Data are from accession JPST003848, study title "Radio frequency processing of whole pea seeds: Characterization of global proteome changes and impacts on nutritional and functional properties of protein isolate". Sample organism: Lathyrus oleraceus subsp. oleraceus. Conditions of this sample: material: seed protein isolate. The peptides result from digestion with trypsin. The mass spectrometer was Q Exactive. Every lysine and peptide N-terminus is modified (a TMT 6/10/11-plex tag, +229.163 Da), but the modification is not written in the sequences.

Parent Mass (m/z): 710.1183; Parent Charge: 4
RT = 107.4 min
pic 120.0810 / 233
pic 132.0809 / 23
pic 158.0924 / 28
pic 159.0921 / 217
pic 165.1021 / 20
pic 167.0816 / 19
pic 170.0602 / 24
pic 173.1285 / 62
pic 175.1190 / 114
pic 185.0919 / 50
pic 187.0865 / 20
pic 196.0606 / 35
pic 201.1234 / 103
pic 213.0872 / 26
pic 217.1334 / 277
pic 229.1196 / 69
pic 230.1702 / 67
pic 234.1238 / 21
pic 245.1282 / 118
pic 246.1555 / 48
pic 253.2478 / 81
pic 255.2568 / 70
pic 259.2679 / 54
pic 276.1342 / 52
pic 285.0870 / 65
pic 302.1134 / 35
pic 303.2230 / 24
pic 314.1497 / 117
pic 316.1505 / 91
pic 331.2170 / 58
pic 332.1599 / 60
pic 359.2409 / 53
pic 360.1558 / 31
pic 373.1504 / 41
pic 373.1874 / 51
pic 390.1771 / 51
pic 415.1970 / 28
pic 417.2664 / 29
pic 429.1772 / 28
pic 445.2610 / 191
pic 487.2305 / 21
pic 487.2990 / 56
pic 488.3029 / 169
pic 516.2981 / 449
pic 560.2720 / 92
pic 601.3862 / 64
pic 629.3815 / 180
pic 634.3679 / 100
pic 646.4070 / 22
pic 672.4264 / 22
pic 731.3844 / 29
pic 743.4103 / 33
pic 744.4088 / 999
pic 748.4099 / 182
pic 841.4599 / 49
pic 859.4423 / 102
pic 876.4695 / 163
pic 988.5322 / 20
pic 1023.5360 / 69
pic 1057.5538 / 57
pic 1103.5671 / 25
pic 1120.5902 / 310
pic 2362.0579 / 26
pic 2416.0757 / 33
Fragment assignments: 120.08 = Imm-F, 158.09 = y1-NH3, 159.09 = Imm-W, 173.13 = internal SL-CO, 175.12 = y1, 185.09 = internal DP-CO, 201.12 = internal SL, 213.09 = internal DP, 217.13 = internal PF-CO, 229.12 = internal LD, 230.17 = cleaved tag, 245.13 = internal PF, 246.16 = y2, 276.13 = internal FQ, 302.11 = internal WD, 303.22 = a1, 314.15 = internal PFS-H2O, 316.15 = internal SLD, 331.22 = b1, 332.16 = internal PFS, 359.24 = y3, 360.16 = internal DPF, 373.19 = internal PFQ, 390.18 = internal FQN, 415.20 = internal DLW, 417.27 = a2, 445.26 = b2, 487.23 = internal PFQN, 487.30 = y4, 488.30 = a3, 516.30 = b3, 560.27 = internal PFSLD, 601.39 = a4, 629.38 = b4, 634.37 = y5, 731.38 = y6-NH3, 744.41 = b5, 748.41 = y6, 841.46 = b6, 859.44 = y7-NH3, 876.47 = y7, 988.53 = b7, 1023.54 = y8, 1057.55 = b8-H2O, 1103.57 = y9-NH3, 1120.59 = y9
Candidates, best first:
#1 TNALDPFSLDLWDPFQNFQLAR, 75%
Observed mass: 2836.444 Da